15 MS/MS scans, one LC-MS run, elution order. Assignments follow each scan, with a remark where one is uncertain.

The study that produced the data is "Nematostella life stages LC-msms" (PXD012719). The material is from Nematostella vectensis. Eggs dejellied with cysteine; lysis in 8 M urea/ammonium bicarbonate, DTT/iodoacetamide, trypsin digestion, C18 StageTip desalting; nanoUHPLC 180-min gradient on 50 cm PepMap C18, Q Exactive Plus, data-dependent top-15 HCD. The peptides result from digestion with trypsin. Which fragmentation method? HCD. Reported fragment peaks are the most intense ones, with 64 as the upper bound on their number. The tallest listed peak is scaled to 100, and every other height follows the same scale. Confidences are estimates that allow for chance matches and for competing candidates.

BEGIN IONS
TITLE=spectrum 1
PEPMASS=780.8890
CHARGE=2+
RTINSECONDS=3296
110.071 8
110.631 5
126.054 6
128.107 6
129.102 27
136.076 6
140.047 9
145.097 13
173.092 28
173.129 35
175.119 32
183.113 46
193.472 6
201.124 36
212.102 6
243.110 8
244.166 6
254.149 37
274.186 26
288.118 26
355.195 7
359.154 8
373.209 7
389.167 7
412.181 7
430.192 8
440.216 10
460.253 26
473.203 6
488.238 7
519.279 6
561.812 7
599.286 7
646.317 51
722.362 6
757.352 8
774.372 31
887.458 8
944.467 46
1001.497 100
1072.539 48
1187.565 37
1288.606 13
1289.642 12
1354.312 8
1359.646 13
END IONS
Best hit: VTATDAGGLQGEGEVR at M+1, 99%
PTMs: none
Assigned peaks:
m/z 145.097: TA-CO internal
m/z 173.092: TA internal
m/z 173.129: a2+
m/z 175.119: y1+
m/z 183.113: b2-H2O+
m/z 201.124: b2+
m/z 244.166: a3+
m/z 254.149: b3-H2O+
m/z 274.186: y2+
m/z 288.118: ATD internal
m/z 355.195: b4-H2O+
m/z 359.154: ATDA internal
m/z 373.209: b4+
m/z 389.167: TATD internal
m/z 460.253: y4+
m/z 488.238: b5+
m/z 646.317: y6+
m/z 757.352: y7-NH3+
m/z 774.372: y7+
m/z 887.458: y8+
m/z 944.467: y9+
m/z 1001.497: y10+
m/z 1072.539: y11+
m/z 1187.565: y12+
m/z 1288.606: y13+
m/z 1359.646: y14+

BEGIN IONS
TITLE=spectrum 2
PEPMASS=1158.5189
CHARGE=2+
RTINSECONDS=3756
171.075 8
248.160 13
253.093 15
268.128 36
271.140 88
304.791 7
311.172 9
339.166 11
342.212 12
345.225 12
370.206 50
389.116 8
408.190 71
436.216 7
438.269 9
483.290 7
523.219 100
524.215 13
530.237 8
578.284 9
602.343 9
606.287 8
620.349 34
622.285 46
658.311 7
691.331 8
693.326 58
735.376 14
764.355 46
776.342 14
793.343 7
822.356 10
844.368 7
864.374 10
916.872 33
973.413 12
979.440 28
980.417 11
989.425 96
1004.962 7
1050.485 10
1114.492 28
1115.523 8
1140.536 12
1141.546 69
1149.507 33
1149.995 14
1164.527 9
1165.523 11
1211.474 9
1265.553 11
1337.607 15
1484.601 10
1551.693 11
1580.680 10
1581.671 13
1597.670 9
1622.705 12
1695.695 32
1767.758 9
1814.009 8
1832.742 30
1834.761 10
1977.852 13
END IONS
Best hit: AAQVLHDEDANC(+57.02)NLAAVDC(+57.02)TK at M+1, 99%
PTMs: carbamidomethylation on C12 and carbamidomethylation on C19
Assigned peaks:
m/z 248.160: y2+
m/z 253.093: HD internal
m/z 271.140: b3+
m/z 342.212: a4+
m/z 370.206: b4+
m/z 408.190: y3+
m/z 483.290: b5+
m/z 523.219: y4+
m/z 602.343: b6-H2O+
m/z 620.349: b6+
m/z 622.285: y5+
m/z 693.326: y6+
m/z 735.376: b7+
m/z 764.355: y7+
m/z 776.342: b14++
m/z 916.872: y16++
m/z 973.413: y17++
m/z 979.440: b9+
m/z 1050.485: b10+
m/z 1149.507: parent-NH3++
m/z 1164.527: b11+
m/z 1165.523: b11+ 13C
m/z 1265.553: y11+
m/z 1551.693: b14+
m/z 1580.680: y14+
m/z 1581.671: y14+ 13C
m/z 1622.705: b15+
m/z 1695.695: y15+
m/z 1832.742: y16+

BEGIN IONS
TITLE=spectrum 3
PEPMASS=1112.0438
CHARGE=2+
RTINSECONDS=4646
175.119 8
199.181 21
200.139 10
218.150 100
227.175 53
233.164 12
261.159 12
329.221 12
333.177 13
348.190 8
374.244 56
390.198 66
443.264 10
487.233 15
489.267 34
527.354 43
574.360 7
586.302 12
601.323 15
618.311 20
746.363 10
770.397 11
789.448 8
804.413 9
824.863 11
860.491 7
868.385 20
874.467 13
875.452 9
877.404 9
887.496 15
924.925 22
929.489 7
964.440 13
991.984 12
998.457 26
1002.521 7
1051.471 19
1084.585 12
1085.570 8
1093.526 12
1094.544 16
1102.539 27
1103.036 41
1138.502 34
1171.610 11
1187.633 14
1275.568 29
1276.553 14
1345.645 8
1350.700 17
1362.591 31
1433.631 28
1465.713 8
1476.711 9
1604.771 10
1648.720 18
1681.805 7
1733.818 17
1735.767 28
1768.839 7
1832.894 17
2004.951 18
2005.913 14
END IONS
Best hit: LLFLSSQASHSSSMQEVGDAK at M+1, 99%
PTMs: none
Assigned peaks:
m/z 199.181: a2+
m/z 200.139: y2-H2O+
m/z 218.150: y2+
m/z 227.175: b2+
m/z 233.164: LF-CO internal
m/z 261.159: LF internal
m/z 333.177: y3+
m/z 348.190: FLS internal
m/z 374.244: b3+
m/z 390.198: y4+
m/z 489.267: y5+
m/z 574.360: b5+
m/z 586.302: b11++
m/z 618.311: y6+
m/z 746.363: y7+
m/z 789.448: b7+
m/z 824.863: y16++
m/z 860.491: b8+
m/z 868.385: y17++
m/z 877.404: y8+
m/z 924.925: y18++
m/z 964.440: y9+
m/z 998.457: y19++
m/z 1051.471: y10+
m/z 1084.585: b10+
m/z 1102.539: parent-H2O++
m/z 1103.036: parent-NH3++
m/z 1138.502: y11+
m/z 1171.610: b11+
m/z 1275.568: y12+
m/z 1362.591: y13+
m/z 1433.631: y14+
m/z 1476.711: b14+
m/z 1604.771: b15+
m/z 1648.720: y16+
m/z 1733.818: b16+
m/z 1735.767: y17+
m/z 1832.894: b17+
m/z 2004.951: b19+

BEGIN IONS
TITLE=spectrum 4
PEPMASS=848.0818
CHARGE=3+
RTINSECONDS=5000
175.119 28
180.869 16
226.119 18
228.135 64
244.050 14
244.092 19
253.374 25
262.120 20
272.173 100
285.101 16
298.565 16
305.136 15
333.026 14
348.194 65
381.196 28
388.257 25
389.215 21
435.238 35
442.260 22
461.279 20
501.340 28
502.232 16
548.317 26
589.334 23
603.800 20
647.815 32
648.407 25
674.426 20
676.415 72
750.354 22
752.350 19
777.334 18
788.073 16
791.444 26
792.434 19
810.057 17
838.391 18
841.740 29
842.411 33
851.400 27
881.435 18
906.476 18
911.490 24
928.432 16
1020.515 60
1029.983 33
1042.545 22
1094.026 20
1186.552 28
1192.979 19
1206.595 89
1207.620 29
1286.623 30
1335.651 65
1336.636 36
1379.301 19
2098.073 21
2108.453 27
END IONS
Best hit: INQKNELAMYEWNDDKLYPR at M+2, 99%
PTMs: none
Assigned peaks:
m/z 175.119: y1+
m/z 228.135: b2+
m/z 244.092: NE internal
m/z 272.173: y2+
m/z 435.238: y3+
m/z 548.317: y4+
m/z 603.800: y9++
m/z 676.415: y5+
m/z 752.350: b12-NH3++
m/z 791.444: y6+
m/z 841.740: parent-NH3+++
m/z 906.476: y7+
m/z 911.490: b8+
m/z 1020.515: y8+
m/z 1042.545: b9+
m/z 1206.595: y9+
m/z 1335.651: y10+

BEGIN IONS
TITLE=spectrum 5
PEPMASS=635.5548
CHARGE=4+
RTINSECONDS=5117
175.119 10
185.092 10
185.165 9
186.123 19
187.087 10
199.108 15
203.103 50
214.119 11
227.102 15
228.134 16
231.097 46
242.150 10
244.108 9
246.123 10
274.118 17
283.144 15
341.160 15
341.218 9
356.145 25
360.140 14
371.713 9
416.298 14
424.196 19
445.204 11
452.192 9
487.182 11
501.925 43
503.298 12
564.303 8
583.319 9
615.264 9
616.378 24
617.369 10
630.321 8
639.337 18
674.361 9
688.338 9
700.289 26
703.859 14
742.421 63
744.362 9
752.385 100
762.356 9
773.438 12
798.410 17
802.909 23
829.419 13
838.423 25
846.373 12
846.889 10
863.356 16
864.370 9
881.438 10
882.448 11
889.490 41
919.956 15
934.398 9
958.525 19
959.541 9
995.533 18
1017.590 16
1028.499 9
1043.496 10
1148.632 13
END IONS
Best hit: TEEPGWYATPEEMKFPNDRLK at M+1, 99%
PTMs: none
Assigned peaks:
m/z 199.108: TP internal
m/z 203.103: a2+
m/z 227.102: EP internal
m/z 231.097: b2+
m/z 244.108: GW internal
m/z 341.160: PGW internal
m/z 356.145: EEP internal
m/z 360.140: b3+
m/z 371.713: y6++
m/z 416.298: y3+
m/z 487.182: PEEM internal
m/z 501.925: y12+++
m/z 639.337: y10++
m/z 700.289: b6+
m/z 703.859: y11++
m/z 742.421: y6+
m/z 752.385: y12++
m/z 802.909: y13++
m/z 829.419: y14-H2O++
m/z 838.423: y14++
m/z 863.356: b7+
m/z 889.490: y7+
m/z 919.956: y15++
m/z 934.398: b8+
m/z 1017.590: y8+
m/z 1148.632: y9+

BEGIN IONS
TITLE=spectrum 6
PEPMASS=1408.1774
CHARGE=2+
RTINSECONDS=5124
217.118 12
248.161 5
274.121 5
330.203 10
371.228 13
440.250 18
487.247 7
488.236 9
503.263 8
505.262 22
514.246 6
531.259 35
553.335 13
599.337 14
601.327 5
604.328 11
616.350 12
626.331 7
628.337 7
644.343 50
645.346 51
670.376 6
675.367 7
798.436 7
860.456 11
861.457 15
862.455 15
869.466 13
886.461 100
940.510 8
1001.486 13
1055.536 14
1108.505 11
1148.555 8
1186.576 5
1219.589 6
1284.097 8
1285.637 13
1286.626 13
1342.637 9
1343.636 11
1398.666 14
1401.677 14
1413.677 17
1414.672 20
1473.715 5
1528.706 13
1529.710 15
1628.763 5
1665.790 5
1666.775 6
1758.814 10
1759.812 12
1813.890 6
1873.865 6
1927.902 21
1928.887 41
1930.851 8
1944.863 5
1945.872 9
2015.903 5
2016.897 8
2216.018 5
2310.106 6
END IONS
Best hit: LKELDAQAADMVDAGHFDPNAVQETK at M+2, 99%
PTMs: none
Assigned peaks:
m/z 248.161: y2+
m/z 371.228: b3+
m/z 487.247: y4-H2O+
m/z 488.236: y4-NH3+
m/z 505.262: y4+
m/z 599.337: b5+
m/z 604.328: y5+
m/z 670.376: b6+
m/z 675.367: y6+
m/z 798.436: b7+
m/z 869.466: b8+
m/z 886.461: y8+
m/z 940.510: b9+
m/z 1001.486: y9+
m/z 1055.536: b10+
m/z 1148.555: y10+
m/z 1186.576: b11+
m/z 1285.637: b12+
m/z 1342.637: y12+
m/z 1343.636: y12+ 13C
m/z 1398.666: parent-NH3++
m/z 1413.677: y13+
m/z 1414.672: y13+ 13C
m/z 1665.790: b16+
m/z 1758.814: y16+
m/z 1759.812: y16+ 13C
m/z 1927.902: b18+
m/z 1944.863: y18+
m/z 1945.872: y18+ 13C
m/z 2015.903: y19+
m/z 2016.897: y19+ 13C

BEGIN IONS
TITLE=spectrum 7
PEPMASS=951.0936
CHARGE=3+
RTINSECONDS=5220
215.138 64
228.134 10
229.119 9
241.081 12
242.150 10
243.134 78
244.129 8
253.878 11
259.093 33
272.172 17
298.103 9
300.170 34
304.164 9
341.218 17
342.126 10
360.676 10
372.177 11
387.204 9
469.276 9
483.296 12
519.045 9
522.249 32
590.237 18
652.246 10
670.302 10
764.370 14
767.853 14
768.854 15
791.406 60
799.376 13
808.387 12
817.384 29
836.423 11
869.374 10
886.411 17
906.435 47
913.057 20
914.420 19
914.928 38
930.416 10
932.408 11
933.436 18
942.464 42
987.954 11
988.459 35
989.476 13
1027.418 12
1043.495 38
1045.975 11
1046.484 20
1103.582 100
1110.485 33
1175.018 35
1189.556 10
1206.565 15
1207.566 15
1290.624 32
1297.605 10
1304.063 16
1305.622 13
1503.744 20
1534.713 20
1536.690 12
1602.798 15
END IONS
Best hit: LEEEEEDFGHVGGDVYHDTSTMVRP at M+3, 90%
PTMs: none
Assigned peaks:
m/z 215.138: a2+
m/z 243.134: b2+
m/z 272.172: y2+
m/z 372.177: b3+
m/z 387.204: y7-H2O++
m/z 522.249: y9++
m/z 767.853: y14++
m/z 791.406: y7+
m/z 808.387: y15-H2O++
m/z 817.384: y15++
m/z 869.374: y23+++
m/z 906.435: y8+
m/z 914.420: y17++
m/z 914.928: y17++ 13C
m/z 987.954: y18++
m/z 988.459: y18++ 13C
m/z 1043.495: y9+
m/z 1206.565: y10+
m/z 1207.566: y10+ 13C
m/z 1305.622: y11+
m/z 1534.713: y14+

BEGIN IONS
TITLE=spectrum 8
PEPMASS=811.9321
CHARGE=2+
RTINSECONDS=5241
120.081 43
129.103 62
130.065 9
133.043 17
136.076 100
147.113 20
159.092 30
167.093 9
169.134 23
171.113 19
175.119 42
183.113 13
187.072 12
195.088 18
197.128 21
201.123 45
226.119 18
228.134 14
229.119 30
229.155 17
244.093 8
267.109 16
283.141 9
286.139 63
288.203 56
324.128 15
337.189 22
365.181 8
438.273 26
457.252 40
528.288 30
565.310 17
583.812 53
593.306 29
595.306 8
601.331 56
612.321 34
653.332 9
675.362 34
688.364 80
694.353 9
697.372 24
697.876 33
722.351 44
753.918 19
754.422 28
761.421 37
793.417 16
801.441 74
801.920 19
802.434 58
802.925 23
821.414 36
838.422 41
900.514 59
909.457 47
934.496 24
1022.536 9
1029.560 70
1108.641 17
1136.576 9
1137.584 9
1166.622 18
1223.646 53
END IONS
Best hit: DLGIGHEVLSPSELR at M+1, 99%
PTMs: none
Assigned peaks:
m/z 167.093: GH-CO internal
m/z 171.113: LG internal
m/z 175.119: y1+
m/z 195.088: GH internal
m/z 201.123: a2+
m/z 228.134: GIG internal
m/z 229.119: b2+
m/z 267.109: HE internal
m/z 286.139: b3+
m/z 288.203: y2+
m/z 324.128: GHE internal
m/z 565.310: a6+
m/z 583.812: y10++
m/z 593.306: b6+
m/z 601.331: y5+
m/z 612.321: y11++
m/z 688.364: y6+
m/z 694.353: a7+
m/z 697.372: y13++
m/z 697.876: y13++ 13C
m/z 722.351: b7+
m/z 753.918: y14++
m/z 754.422: y14++ 13C
m/z 793.417: a8+
m/z 801.441: y7+
m/z 802.434: parent-H2O++
m/z 802.925: parent-NH3++
m/z 821.414: b8+
m/z 900.514: y8+
m/z 934.496: b9+
m/z 1029.560: y9+
m/z 1166.622: y10+
m/z 1223.646: y11+

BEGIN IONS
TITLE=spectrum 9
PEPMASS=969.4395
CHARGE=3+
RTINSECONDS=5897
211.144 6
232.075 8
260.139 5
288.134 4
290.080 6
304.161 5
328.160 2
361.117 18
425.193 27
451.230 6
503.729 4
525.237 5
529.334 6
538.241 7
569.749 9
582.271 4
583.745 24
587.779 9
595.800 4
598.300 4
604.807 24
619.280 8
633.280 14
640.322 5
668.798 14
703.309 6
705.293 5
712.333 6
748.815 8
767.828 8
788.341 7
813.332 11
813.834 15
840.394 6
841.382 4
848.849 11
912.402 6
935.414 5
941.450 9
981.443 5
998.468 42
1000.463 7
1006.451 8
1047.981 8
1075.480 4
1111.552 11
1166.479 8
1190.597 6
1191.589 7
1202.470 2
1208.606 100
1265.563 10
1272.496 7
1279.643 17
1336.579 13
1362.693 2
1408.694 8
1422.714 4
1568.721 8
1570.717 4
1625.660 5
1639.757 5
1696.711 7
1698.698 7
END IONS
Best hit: TWHPEHFAC(+57.02)VAC(+57.02)EAPLGTQNFFER at M+2, 99%
PTMs: carbamidomethylation on C9 and carbamidomethylation on C12
Assigned peaks:
m/z 211.144: PL internal
m/z 232.075: AC(+57.02) internal
m/z 260.139: a2+
m/z 288.134: b2+
m/z 290.080: C(+57.02)E internal
m/z 304.161: y2+
m/z 361.117: AC(+57.02)E internal
m/z 425.193: b3+
m/z 451.230: y3+
m/z 503.729: b8++
m/z 582.271: PEHFA internal
m/z 583.745: b9++
m/z 595.800: y10-H2O++
m/z 598.300: y4+
m/z 604.807: y10++
m/z 633.280: b10++
m/z 640.322: y11++
m/z 668.798: b11++
m/z 712.333: y5+
m/z 748.815: b12++
m/z 788.341: b6+
m/z 813.332: b13++
m/z 813.834: b13++ 13C
m/z 840.394: y6+
m/z 848.849: b14++
m/z 935.414: b7+
m/z 941.450: y7+
m/z 981.443: y8-NH3+
m/z 998.468: y8+
m/z 1006.451: b8+
m/z 1111.552: y9+
m/z 1166.479: b9+
m/z 1190.597: y10-H2O+
m/z 1191.589: y10-NH3+
m/z 1208.606: y10+
m/z 1265.563: b10+
m/z 1279.643: y11+
m/z 1336.579: b11+
m/z 1408.694: y12+
m/z 1568.721: y13+
m/z 1625.660: b13+
m/z 1639.757: y14+
m/z 1696.711: b14+

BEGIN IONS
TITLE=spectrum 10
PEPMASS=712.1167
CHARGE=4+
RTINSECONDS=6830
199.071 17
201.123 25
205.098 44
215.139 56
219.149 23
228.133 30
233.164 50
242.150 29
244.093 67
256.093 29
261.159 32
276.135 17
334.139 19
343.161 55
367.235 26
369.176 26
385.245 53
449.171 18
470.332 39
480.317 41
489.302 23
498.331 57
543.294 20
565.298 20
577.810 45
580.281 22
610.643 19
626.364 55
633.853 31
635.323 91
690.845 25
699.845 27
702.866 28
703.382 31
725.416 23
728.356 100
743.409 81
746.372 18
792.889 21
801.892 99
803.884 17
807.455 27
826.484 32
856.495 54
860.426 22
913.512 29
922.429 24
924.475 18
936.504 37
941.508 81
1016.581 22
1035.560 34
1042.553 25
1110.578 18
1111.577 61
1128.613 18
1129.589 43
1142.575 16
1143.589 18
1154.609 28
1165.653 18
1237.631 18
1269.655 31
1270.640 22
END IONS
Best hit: KWIDTVLGESIFGEN(+0.98)GGVDTVHQTLK at M+1, 90%
PTMs: deamidation on N15
Assigned peaks:
m/z 201.123: TV internal
m/z 205.098: FG internal
m/z 215.139: TL internal
m/z 233.164: IF-CO internal
m/z 261.159: IF internal
m/z 334.139: FGE internal
m/z 489.302: y4+
m/z 543.294: b4+
m/z 565.298: b10++
m/z 577.810: y11++
m/z 626.364: y5+
m/z 635.323: y12++
m/z 690.845: y13-H2O++
m/z 699.845: y13++
m/z 728.356: y14++
m/z 743.409: b6+
m/z 792.889: y15-H2O++
m/z 801.892: y15++
m/z 826.484: y7+
m/z 856.495: b7+
m/z 913.512: b8+
m/z 924.475: y8-NH3+
m/z 941.508: y8+
m/z 1042.553: b9+
m/z 1111.577: b10-H2O+
m/z 1129.589: b10+
m/z 1142.575: y22-H2O++
m/z 1154.609: y11+
m/z 1269.655: y12+

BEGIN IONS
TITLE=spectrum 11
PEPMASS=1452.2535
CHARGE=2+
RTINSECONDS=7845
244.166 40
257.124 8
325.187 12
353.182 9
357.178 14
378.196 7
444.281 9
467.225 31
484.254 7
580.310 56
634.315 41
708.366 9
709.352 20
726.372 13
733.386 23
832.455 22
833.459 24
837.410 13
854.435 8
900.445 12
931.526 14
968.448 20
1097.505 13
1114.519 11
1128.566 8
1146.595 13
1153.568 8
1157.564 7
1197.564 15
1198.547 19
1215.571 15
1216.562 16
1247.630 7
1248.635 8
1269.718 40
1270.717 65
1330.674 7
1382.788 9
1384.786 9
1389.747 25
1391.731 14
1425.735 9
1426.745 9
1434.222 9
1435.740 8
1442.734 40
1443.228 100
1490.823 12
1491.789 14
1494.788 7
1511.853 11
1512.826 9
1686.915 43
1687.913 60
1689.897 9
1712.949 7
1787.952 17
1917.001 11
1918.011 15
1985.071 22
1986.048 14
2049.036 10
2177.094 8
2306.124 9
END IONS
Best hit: QGALNLEQMETPVTPEAMKELFSIPK at M+2, 90%
PTMs: none
Assigned peaks:
m/z 244.166: y2+
m/z 257.124: b3+
m/z 353.182: b4-NH3+
m/z 357.178: NLE internal
m/z 444.281: y4+
m/z 467.225: b5-NH3+
m/z 484.254: b5+
m/z 580.310: b6-NH3+
m/z 708.366: b7-H2O+
m/z 709.352: b7-NH3+
m/z 726.372: b7+
m/z 837.410: b8-NH3+
m/z 854.435: b8+
m/z 968.448: b9-NH3+
m/z 1097.505: b10-NH3+
m/z 1114.519: b10+
m/z 1197.564: b11-H2O+
m/z 1198.547: b11-NH3+
m/z 1215.571: b11+
m/z 1389.747: y12+
m/z 1442.734: parent-NH3++
m/z 1443.228: parent-NH3++ 13C
m/z 1686.915: y15+
m/z 1687.913: y15+ 13C
m/z 1787.952: y16+
m/z 1917.001: y17+
m/z 1918.011: y17+ 13C

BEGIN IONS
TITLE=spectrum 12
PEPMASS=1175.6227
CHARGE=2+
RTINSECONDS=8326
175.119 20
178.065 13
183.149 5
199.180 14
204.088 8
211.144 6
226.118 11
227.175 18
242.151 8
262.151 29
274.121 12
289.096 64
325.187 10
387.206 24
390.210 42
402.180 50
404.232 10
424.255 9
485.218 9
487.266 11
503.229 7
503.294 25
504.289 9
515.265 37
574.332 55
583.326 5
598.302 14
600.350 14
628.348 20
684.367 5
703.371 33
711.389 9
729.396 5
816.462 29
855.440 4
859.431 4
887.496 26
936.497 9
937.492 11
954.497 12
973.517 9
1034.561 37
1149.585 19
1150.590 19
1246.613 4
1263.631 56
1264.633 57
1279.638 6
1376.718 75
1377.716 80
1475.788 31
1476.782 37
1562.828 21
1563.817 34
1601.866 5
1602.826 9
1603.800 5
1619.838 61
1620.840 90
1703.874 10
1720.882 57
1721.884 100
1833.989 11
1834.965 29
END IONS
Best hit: ILC(+57.02)QLTGSVINDFALEALQSR at M+2, 99%
PTMs: carbamidomethylation on C3
Assigned peaks:
m/z 175.119: y1+
m/z 199.180: a2+
m/z 227.175: b2+
m/z 242.151: QL internal
m/z 262.151: y2+
m/z 274.121: LC(+57.02) internal
m/z 289.096: C(+57.02)Q internal
m/z 387.206: b3+
m/z 390.210: y3+
m/z 402.180: LC(+57.02)Q internal
m/z 487.266: a4+
m/z 503.229: C(+57.02)QLT internal
m/z 503.294: y4+
m/z 515.265: b4+
m/z 574.332: y5+
m/z 600.350: a5+
m/z 628.348: b5+
m/z 703.371: y6+
m/z 711.389: b6-H2O+
m/z 729.396: b6+
m/z 816.462: y7+
m/z 855.440: b8-H2O+
m/z 887.496: y8+
m/z 1034.561: y9+
m/z 1149.585: y10+
m/z 1150.590: y10+ 13C
m/z 1246.613: y11-NH3+
m/z 1263.631: y11+
m/z 1264.633: y11+ 13C
m/z 1376.718: y12+
m/z 1377.716: y12+ 13C
m/z 1475.788: y13+
m/z 1476.782: y13+ 13C
m/z 1562.828: y14+
m/z 1602.826: y15-NH3+
m/z 1619.838: y15+
m/z 1620.840: y15+ 13C
m/z 1703.874: y16-NH3+
m/z 1720.882: y16+
m/z 1721.884: y16+ 13C

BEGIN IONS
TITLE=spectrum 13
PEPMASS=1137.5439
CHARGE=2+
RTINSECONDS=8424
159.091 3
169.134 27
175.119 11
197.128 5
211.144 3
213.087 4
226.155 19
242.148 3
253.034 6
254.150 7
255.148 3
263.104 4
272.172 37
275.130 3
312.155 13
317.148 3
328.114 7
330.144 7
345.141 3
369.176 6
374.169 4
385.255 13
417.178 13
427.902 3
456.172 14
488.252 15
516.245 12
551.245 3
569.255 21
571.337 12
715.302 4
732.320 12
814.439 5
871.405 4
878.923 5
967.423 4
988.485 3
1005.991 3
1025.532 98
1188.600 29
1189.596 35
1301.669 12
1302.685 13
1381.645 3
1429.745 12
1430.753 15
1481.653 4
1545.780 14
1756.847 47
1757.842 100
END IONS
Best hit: DFGPVPDDQLYPNGWWLPR at M+2, 99%
PTMs: none
Assigned peaks:
m/z 159.091: imm W
m/z 169.134: PV-CO internal
m/z 175.119: y1+
m/z 197.128: PV internal
m/z 211.144: LP internal
m/z 213.087: PD internal
m/z 242.148: QL internal
m/z 254.150: GPV internal
m/z 255.148: y2-NH3+
m/z 263.104: b2+
m/z 272.172: y2+
m/z 312.155: VPD internal
m/z 328.114: PDD internal
m/z 385.255: y3+
m/z 417.178: b4+
m/z 456.172: PDDQ internal
m/z 488.252: a5+
m/z 516.245: b5+
m/z 569.255: PDDQL internal
m/z 571.337: y4+
m/z 732.320: PDDQLY internal
m/z 814.439: y6+
m/z 878.923: y14++
m/z 1025.532: y8+
m/z 1188.600: y9+
m/z 1189.596: y9+ 13C
m/z 1301.669: y10+
m/z 1429.745: y11+
m/z 1430.753: y11+ 13C
m/z 1756.847: y14+
m/z 1757.842: y14+ 13C

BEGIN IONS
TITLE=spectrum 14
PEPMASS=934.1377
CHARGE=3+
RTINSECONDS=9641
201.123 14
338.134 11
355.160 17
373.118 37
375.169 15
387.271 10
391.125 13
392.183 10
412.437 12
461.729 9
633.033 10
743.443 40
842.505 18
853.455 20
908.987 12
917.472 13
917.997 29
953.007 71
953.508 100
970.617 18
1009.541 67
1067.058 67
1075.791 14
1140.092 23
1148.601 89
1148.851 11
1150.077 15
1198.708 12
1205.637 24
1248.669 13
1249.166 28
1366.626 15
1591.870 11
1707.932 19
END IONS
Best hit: GDMSLYDLAQNTEYLDKVLNEVLR at M+1, 99%
PTMs: none
Assigned peaks:
m/z 201.123: SL internal
m/z 373.118: b4-H2O+
m/z 387.271: y3+
m/z 391.125: b4+
m/z 392.183: LYD internal
m/z 743.443: y6+
m/z 842.505: y7+
m/z 853.455: y14++
m/z 908.987: y15-NH3++
m/z 917.472: y15++
m/z 953.007: y16++
m/z 953.508: y16++ 13C
m/z 970.617: y8+
m/z 1009.541: y17++
m/z 1067.058: y18++
m/z 1140.092: y19-NH3++
m/z 1148.601: y19++
m/z 1198.708: y10+
m/z 1248.669: y21++
m/z 1249.166: y21++ 13C
m/z 1591.870: y13+

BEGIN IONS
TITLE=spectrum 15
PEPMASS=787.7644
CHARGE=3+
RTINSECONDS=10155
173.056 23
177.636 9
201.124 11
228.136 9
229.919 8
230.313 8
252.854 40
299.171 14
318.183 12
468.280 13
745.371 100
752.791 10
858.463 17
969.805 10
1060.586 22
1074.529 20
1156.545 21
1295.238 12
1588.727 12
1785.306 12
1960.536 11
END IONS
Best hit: FGIFPSALVQILTDLPAEEATK at M+1, 60% or anything else, 40%
Assigned peaks:
m/z 228.136: VQ internal
m/z 318.183: b3+
m/z 468.280: PSALV internal
m/z 745.371: y7+
m/z 858.463: y8+
m/z 1060.586: b10+
m/z 1074.529: y10+